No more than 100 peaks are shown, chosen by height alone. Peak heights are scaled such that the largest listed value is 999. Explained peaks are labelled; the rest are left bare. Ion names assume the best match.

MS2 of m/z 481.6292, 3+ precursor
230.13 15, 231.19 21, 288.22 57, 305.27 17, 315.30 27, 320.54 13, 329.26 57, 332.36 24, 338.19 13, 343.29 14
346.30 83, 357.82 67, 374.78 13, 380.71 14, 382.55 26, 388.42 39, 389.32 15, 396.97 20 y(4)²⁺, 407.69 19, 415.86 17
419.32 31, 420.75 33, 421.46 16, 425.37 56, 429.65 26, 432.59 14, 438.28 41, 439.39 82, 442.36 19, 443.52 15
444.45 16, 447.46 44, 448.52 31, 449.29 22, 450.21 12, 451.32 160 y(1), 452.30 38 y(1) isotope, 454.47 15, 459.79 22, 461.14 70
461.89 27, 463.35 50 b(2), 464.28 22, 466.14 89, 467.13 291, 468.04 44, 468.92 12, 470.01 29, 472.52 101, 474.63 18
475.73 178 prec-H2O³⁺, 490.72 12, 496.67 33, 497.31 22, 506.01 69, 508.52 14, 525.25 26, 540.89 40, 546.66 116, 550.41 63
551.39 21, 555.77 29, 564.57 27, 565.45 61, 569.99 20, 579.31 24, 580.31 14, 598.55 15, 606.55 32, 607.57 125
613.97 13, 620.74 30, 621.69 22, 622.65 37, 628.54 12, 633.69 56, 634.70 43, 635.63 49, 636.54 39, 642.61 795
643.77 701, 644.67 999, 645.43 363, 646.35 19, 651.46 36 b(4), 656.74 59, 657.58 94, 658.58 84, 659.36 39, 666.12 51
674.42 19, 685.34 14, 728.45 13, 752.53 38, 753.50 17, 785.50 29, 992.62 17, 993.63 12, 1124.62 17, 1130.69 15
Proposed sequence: [TMTpro]-GTSTELVK[TMTpro]
Confidence: 0.80
Neutral mass: 1441.866 Da

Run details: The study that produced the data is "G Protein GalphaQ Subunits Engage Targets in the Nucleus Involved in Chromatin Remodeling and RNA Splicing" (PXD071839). The specimen is from Homo sapiens. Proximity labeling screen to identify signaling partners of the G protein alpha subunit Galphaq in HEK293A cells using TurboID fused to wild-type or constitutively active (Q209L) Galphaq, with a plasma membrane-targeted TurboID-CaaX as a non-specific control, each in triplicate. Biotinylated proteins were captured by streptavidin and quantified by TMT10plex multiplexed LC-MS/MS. Sample conditions: strain: HEK293A; material: cells; extract: streptavidin pulldown of biotinylated proteins; multiplexed conditions: Galphaq(Q209L)-TurboID, Galphaq(wild type)-TurboID, TurboID-CaaX control. Proteins were subjected to digestion with trypsin. For these measurements the instrument was Orbitrap Fusion and fragmentation was done by CID. The fragment scans are low resolution (about ±0.5 m/z).